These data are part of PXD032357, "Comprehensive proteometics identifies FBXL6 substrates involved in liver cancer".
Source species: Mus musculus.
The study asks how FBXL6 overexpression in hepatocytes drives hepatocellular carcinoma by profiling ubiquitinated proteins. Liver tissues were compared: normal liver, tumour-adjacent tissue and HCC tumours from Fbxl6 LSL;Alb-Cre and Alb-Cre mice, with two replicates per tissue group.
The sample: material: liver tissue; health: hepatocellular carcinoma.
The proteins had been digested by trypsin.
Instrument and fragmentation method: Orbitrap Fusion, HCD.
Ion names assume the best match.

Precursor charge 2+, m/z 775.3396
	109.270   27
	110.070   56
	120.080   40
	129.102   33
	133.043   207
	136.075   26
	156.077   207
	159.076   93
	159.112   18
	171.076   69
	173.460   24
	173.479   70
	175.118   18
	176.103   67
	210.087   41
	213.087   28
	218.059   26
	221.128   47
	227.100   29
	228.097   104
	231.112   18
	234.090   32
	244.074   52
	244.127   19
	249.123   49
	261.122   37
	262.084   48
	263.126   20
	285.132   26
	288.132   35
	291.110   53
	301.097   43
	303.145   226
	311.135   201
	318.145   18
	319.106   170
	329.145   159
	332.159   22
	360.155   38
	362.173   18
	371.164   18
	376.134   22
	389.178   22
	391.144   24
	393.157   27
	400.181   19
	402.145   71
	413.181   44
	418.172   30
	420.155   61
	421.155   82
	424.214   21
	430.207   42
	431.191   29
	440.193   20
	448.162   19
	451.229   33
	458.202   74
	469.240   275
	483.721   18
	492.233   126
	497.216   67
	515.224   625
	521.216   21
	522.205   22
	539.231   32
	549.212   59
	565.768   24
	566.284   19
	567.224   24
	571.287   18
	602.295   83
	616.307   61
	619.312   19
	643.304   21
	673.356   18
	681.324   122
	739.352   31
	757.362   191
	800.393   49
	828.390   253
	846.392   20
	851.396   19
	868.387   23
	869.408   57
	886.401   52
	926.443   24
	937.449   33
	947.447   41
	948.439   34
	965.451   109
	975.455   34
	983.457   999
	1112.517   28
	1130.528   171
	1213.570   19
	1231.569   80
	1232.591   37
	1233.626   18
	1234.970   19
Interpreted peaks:
- 156.077: y1 +H
- 303.145: y2 +F
- 418.172: y3 +D
- 515.224: y4 +P
- 757.362: y5 +K(gg)
- 886.401: y6 +E
- 983.457: y7 +P
- 492.233: y7++
- 1130.528: y8 +F
- 565.768: y8++
- 1231.569: y9 +T
- 159.076: b2 +TG
- 319.106: b3 +C(cam)
- 420.155: b4 +T
- 567.224: b5 +F
- 285.132: y2-H2O
- 497.216: y4-H2O
- 739.352: y5-H2O
- 868.387: y6-H2O
- 965.451: y7-H2O
- 483.721: y7-NH3++
- 1112.517: y8-H2O
- 1213.570: y9-H2O
- 301.097: b3-H2O
- 402.145: b4-H2O
- 549.212: b5-H2O
- 291.110: a3
- 539.231: a5
- 213.087: int(PD)
- 218.059: int(GC(cam))
- 221.128: int(TF-CO)
- 227.100: int(PE)
- 231.112: int(TF-H2O)
- 234.090: int(C(cam)T-CO)
- 244.074: int(C(cam)T-H2O)
- 249.123: int(TF)
- 262.084: int(C(cam)T)
- 360.155: int(PDF)
- 451.229: int(PEK(gg)-H2O)
- 469.240: int(PEK(gg))
- 602.295: int(K(gg)PDF)
- 616.307: int(FPEK(gg))
- 681.324: int(PEK(gg)PD)
- 828.390: int(PEK(gg)PDF)
- 110.070: H immonium
- 120.080: F immonium
- 133.043: C(cam) immonium
Top candidate: TGC(cam)TFPEK(gg)PDFH
Confidence in the match: very strong
Formula: C68H96N18O22S
Monoisotopic mass: 1548.6667 Da
Precursor error: -1.3 ppm
Cleavages seen: 10 of 11
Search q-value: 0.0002
Species: Mus musculus
Precursor neutral mass: 1548.665 Da
Residues the ladder does not order: T1-G2